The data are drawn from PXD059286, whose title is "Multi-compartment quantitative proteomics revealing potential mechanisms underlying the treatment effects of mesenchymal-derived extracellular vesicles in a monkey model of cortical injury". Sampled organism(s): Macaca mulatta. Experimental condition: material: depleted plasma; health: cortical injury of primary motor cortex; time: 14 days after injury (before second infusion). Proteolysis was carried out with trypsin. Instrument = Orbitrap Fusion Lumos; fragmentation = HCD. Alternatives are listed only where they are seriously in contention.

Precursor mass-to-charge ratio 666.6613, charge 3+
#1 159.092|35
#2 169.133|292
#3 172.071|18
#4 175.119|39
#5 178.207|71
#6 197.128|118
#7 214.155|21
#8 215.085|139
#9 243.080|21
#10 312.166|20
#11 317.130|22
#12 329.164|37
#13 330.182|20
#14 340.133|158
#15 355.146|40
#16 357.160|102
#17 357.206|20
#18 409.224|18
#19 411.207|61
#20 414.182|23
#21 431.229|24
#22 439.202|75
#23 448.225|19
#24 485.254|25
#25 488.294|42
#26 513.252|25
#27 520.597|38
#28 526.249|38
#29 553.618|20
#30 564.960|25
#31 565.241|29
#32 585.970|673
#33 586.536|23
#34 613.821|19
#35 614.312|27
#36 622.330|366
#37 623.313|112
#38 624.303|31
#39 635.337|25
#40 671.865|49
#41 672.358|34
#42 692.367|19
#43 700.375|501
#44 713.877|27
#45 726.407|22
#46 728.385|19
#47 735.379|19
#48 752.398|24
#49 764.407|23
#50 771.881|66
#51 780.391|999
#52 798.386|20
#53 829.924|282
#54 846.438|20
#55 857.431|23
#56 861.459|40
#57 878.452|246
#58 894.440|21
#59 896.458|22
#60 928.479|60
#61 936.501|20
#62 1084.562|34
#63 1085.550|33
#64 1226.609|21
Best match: C[+39.9949]VPVC[+57.0215]GVPREPFEGKQR (0.75) / anything else (0.25)
Neutral mass: 1996.962 Da
Fragment matches: 175.119: y1+; 488.294: y4+; 764.407: y6+; 861.459: y7+; 431.229: y7++; 622.330: y10++; 671.865: y11++; 700.375: y12++; 780.391: y13++; 829.924: y14++; 553.618: y14+++; 878.452: y15++; 585.970: y15+++; 243.080: b2+; 340.133: b3+; 439.202: b4+; 613.821: y10-NH3++; 771.881: y13-NH3++; 215.085: a2+; 411.207: a4+; 169.133: int(VP-CO); 197.128: int(VP); 317.130: int(VC[+57.0215]G); 357.160: int(PVC[+57.0215]); 414.182: int(PVC[+57.0215]G); 513.252: int(PVC[+57.0215]GV)